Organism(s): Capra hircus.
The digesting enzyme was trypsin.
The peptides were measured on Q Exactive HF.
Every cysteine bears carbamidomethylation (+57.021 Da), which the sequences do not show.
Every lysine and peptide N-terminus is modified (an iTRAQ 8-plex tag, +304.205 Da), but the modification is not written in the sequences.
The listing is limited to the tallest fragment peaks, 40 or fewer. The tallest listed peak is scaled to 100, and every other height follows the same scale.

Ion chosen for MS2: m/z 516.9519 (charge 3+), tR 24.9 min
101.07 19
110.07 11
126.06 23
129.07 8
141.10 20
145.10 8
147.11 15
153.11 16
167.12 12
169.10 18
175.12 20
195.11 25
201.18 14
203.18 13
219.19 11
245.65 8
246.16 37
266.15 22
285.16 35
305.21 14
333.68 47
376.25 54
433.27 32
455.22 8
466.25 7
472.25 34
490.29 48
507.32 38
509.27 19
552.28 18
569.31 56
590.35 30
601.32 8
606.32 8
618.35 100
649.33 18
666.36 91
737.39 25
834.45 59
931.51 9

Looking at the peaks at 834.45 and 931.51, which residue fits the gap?
Difference 97.06, in line with proline (P) (residue mass 97.05).

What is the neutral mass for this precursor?
1547.834 Da; that is (m/z − 1.00728) times 3.

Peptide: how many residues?
13 residues long.

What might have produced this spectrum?
1) AGGQPPAPPPEAR, 0.99

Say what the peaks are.
101.07  imm. Q
167.12  internal PP-CO
169.10  internal PA
175.12  y1
195.11  internal PP
246.16  y2
266.15  internal PPA
285.16  y5²⁺
333.68  y6²⁺
376.25  b1
433.27  b2
455.22  y4-NH3
466.25  y9²⁺
472.25  y4
490.29  b3
552.28  y5-NH3
569.31  y5
590.35  a4
601.32  b4-NH3
618.35  b4
649.33  y6-NH3
666.36  y6
737.39  y7
834.45  y8
931.51  y9

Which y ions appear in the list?
y1, y2, y4, y5, y6, y7, y8 and y9.